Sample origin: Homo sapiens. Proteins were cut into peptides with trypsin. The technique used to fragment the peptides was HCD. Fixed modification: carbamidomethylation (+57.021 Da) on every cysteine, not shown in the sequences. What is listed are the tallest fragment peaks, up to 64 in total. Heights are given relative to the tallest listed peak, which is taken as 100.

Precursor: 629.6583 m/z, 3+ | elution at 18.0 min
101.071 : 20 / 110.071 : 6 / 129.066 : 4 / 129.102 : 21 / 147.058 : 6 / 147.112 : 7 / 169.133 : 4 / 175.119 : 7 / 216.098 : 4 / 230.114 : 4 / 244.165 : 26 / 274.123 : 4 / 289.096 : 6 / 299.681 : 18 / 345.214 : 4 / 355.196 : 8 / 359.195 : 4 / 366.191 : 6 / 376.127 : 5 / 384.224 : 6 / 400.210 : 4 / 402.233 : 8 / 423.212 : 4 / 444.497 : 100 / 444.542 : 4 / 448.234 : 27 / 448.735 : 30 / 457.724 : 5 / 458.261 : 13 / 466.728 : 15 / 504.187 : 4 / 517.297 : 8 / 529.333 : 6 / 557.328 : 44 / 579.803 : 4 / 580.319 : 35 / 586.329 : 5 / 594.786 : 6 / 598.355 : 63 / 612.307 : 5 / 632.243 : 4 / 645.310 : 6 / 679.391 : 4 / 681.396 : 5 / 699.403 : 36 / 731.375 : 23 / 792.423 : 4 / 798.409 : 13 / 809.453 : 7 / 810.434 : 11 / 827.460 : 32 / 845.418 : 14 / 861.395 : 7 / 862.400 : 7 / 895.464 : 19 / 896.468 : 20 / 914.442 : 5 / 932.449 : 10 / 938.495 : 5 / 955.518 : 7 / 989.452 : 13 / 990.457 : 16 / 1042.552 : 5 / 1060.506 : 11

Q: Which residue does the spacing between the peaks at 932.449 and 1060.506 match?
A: The two peaks differ by 128.057; this matches glutamine (Q), residue mass 128.059.

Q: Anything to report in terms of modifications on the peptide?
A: Yes, list carbamylation on the N-terminus.

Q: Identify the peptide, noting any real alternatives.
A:
#1 [Carbamyl]-KTEVVMNSQQTPVGTPK [0.99]

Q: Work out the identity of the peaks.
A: 598.355 = y6; 699.403 = y7; 827.460 = y8; 244.165 = y2; 731.375 = b6; 129.102 = y1-H2O; 101.071 = immonium Q; 299.681 = y6 2+; 466.728 = b8 2+; 845.418 = b7; 1060.506 = b9; 810.434 = y8-NH3; 932.449 = b8; 402.233 = y4; 355.196 = TPVG internal; 809.453 = y8-H2O; 147.112 = y1; 955.518 = y9; 384.224 = y4-H2O; 594.786 = b10 2+; 645.310 = b11 2+; 366.191 = b6 2+; 681.396 = y7-H2O; 457.724 = b8-H2O 2+; 1042.552 = y10; 914.442 = b8-H2O; 938.495 = y9-NH3; 216.098 = SQ internal; 230.114 = QT internal; 423.212 = b7 2+; 345.214 = y3

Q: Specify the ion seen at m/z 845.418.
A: At m/z 845.418: b7, corresponding to the first 7 residues (KTEVVMN), charge 1+.

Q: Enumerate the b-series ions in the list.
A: b6, b7, b8, b9, b10 and b11.

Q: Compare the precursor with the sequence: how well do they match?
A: Error -2.0 ppm vs. calculated m/z 629.6595.